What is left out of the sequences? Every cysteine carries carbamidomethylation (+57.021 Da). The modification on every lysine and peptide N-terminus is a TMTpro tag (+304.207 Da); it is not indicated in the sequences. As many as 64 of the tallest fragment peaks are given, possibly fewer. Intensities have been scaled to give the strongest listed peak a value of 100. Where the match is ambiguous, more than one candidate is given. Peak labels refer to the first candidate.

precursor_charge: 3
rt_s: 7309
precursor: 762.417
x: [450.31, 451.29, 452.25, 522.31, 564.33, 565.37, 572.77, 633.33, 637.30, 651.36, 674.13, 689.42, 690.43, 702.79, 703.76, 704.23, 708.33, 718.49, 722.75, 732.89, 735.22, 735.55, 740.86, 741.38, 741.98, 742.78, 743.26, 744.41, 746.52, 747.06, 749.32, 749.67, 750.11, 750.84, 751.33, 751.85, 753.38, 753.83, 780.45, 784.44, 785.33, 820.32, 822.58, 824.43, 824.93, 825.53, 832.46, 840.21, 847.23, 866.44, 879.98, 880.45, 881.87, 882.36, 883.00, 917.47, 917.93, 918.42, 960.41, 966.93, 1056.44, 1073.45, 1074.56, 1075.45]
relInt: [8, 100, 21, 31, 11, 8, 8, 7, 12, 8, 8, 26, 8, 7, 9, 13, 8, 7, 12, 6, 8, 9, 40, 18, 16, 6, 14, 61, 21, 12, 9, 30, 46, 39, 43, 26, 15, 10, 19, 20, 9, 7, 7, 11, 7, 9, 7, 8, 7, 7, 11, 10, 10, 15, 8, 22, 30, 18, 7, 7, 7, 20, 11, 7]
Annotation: y1 = 451.29, y1 M+1 = 452.25, y2 = 522.31, b8 2+ = 572.77, y3 = 651.36, a4 = 718.49, b11-H2O 2+ = 744.41, b4 = 746.52, b11 2+ = 753.38, y4 = 780.45, a5 = 832.46, b13 2+ = 882.36, b14 2+ = 917.93
Best candidate: AWALNLNGFDVEEAK [99%]
PTMs: only the fixed ones
Molecular formula: C92[13C]14H163N21[15N]4O30
Calculated monoisotopic mass: 2284.2349 Da
Cleavages seen: 6 of 14
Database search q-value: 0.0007
Protein match: Cell division cycle protein 20 homolog (CDC20, Q12834)
Organism: Homo sapiens
Neutral mass: 2284.229 Da
Order taken from the database: A1-L4, N5-G8, F9-V11

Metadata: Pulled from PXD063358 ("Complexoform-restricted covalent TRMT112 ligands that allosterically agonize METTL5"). The origin of the sample is Homo sapiens. For digestion, trypsin was used. The fragments were produced by CID. Fragment m/z values are accurate only to about 0.5.